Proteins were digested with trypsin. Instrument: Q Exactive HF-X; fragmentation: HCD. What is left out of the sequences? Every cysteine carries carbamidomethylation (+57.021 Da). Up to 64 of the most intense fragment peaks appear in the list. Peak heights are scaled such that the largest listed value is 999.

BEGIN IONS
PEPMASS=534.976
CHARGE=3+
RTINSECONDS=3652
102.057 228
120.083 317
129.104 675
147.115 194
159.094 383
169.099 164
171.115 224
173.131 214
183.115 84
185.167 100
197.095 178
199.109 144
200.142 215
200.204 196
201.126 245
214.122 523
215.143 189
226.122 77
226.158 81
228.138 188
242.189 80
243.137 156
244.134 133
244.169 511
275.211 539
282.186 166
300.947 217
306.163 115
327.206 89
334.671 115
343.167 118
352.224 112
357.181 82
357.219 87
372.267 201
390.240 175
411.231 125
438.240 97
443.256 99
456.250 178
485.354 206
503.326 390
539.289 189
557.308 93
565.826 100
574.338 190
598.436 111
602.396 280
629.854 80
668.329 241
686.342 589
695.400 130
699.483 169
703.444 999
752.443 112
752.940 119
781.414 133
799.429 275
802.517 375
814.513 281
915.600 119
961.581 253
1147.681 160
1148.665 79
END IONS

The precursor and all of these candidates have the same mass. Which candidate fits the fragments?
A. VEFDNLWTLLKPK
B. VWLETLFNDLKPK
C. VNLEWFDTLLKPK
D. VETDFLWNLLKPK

Select C (VNLEWFDTLLKPK).

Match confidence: confident, 99%
Peak identities: y1-H2O (129.104); b2 (214.122); y2 (244.169); immonium W (159.094); immonium F (120.083); y7 (814.513); y8 (961.581); immonium E (102.057); y4 (485.354); y3 (372.267); y1 (147.115); y9++ (574.338); b2-NH3 (197.095); b4 (456.250); y6 (699.483); y9 (1147.681); y11++ (695.400); y5 (598.436); y9-NH3++ (565.826); int DTLL (443.256); b4-H2O (438.240); b3 (327.206); int NLE (357.181); y2-H2O (226.158); y10-H2O++ (629.854)